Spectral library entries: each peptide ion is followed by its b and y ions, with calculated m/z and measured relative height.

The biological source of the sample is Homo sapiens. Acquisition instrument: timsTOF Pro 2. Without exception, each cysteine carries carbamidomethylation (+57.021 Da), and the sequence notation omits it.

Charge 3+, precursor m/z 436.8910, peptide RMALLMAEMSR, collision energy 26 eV
[262.151, 67](y2) [359.186, 100](b3)
[393.191, 60](y3) [472.270, 11](b4)
[522.234, 32](y4) [585.354, 69](b5)
[593.271, 75](y5) [716.395, 12](b6)
[724.312, 42](y6) [837.396, 26](y7)

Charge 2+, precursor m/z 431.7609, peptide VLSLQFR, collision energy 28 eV
[322.187, 31](y2) [450.246, 21](y3)
[563.330, 33](y4) [650.362, 100](y5)
[763.446, 17](y6)

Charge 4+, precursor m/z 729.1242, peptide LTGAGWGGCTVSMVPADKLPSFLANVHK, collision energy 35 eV
[272.160, 71](b3) [284.172, 26](y2)
[343.198, 9](b4) [383.240, 71](y3)
[400.219, 8](b5) [497.283, 47](y4)
[506.782, 18](y9 2+) [568.320, 34](y5)
[586.298, 42](b6) [643.320, 24](b7)
[681.404, 9](y6) [684.885, 75](y12 2+)
[700.341, 23](b8) [768.930, 38](y14 2+)
[818.464, 9](y15 2+) [828.473, 36](y7)
[860.372, 39](b9) [915.505, 19](y8)
[927.501, 45](y17 2+) [961.420, 46](b10)
[1012.557, 100](y9) [1060.488, 13](b11)
[1107.574, 33](y20 2+) [1125.641, 28](y10)
[1164.596, 38](y22 2+) [1253.736, 9](y11)
[1278.561, 19](b13) [1368.763, 25](y12)

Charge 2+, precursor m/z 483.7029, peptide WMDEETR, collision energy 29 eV
[276.167, 74](y2) [405.209, 59](y3)
[534.252, 100](y4) [649.279, 72](y5)
[780.319, 60](y6)

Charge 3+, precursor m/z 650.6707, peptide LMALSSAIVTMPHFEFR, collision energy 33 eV
[245.132, 30](b2) [316.169, 80](b3)
[322.187, 65](y2) [416.709, 14](y6 2+)
[451.230, 16](y3) [516.285, 36](b5)
[532.753, 61](y8 2+) [582.287, 52](y9 2+)
[598.298, 44](y4) [674.348, 31](y11 2+)
[735.357, 50](y5) [761.380, 30](y13 2+)
[832.410, 100](y6) [886.507, 15](b9)
[963.451, 60](y7) [1064.498, 36](y8)
[1163.567, 35](y9) [1276.651, 67](y10)

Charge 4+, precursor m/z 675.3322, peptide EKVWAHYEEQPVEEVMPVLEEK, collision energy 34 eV
[276.155, 32](y2) [357.705, 49](y6 2+)
[405.198, 35](y3) [518.282, 66](y4)
[522.251, 18](b8 2+) [543.293, 32](b4)
[586.772, 33](b9 2+) [617.350, 21](y5)
[650.801, 29](b10 2+) [651.336, 20](y11 2+)
[699.328, 37](b11 2+) [714.403, 100](y6)
[748.862, 28](b12 2+) [751.389, 22](b6)
[813.383, 8](b13 2+) [845.444, 16](y7)
[877.905, 55](b14 2+) [914.452, 11](b7)
[944.512, 8](y8) [1043.495, 9](b8)
[1073.555, 18](y9) [1091.020, 33](b18 2+)
[1172.537, 8](b9) [1202.597, 7](y10)
[1300.596, 15](b10)

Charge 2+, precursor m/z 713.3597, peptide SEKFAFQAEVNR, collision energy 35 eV
[289.162, 41](y2) [345.177, 53](b3)
[388.230, 51](y3) [492.245, 42](b4)
[517.273, 46](y4) [563.282, 55](b5)
[588.310, 100](y5) [716.369, 47](y6)
[863.437, 43](y7) [934.474, 71](y8)
[1081.542, 22](y9) [1209.637, 38](y10)
[1251.600, 38](b11)

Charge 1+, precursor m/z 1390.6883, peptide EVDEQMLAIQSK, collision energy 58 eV
[475.287, 82](y4) [546.325, 70](y5)
[601.246, 35](b5) [659.409, 74](y6)
[732.287, 83](b6) [790.449, 100](y7)
[845.371, 65](b7) [916.408, 39](b8)
[918.508, 17](y8) [1029.492, 70](b9)
[1047.550, 58](y9) [1157.551, 48](b10)
[1162.577, 17](y10) [1244.583, 62](b11)

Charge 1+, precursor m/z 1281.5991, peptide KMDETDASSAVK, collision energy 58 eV
[491.282, 56](y5) [562.320, 20](y6)
[677.346, 47](y7) [720.287, 52](b6)
[791.324, 39](b7) [878.356, 72](b8)
[965.388, 41](b9) [1135.494, 100](b11)

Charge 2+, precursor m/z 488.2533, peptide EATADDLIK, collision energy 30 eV
[260.197, 100](y2) [373.281, 82](y3)
[488.308, 58](y4) [603.335, 11](y5)
[674.372, 71](y6) [775.420, 62](y7)

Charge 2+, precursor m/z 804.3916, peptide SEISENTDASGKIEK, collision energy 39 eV
[217.082, 75](b2) [276.155, 12](y2)
[330.166, 22](b3) [389.239, 24](y3)
[417.198, 100](b4) [517.334, 57](y4)
[546.241, 36](b5) [574.356, 10](y5)
[660.284, 13](b6) [661.388, 50](y6)
[732.425, 49](y7) [761.331, 23](b7)
[847.452, 87](y8) [876.358, 22](b8)
[948.500, 53](y9) [1034.427, 12](b10)
[1062.543, 26](y10) [1191.585, 52](y11)
[1278.617, 50](y12) [1332.628, 32](b13)
[1391.701, 38](y13) [1461.670, 40](b14)

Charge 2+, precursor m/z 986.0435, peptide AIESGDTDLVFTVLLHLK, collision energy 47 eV
[397.256, 33](y3) [401.203, 38](b4)
[458.225, 8](b5) [510.340, 31](y4)
[573.251, 18](b6) [674.299, 43](b7)
[722.492, 9](y6) [789.326, 100](b8)
[823.540, 22](y7) [902.410, 54](b9)
[970.608, 32](y8) [1069.677, 36](y9)
[1148.547, 11](b11) [1182.761, 27](y10)
[1249.595, 20](b12) [1297.788, 41](y11)
[1398.836, 50](y12) [1513.862, 11](y13)
[1570.884, 20](y14) [1657.916, 20](y15)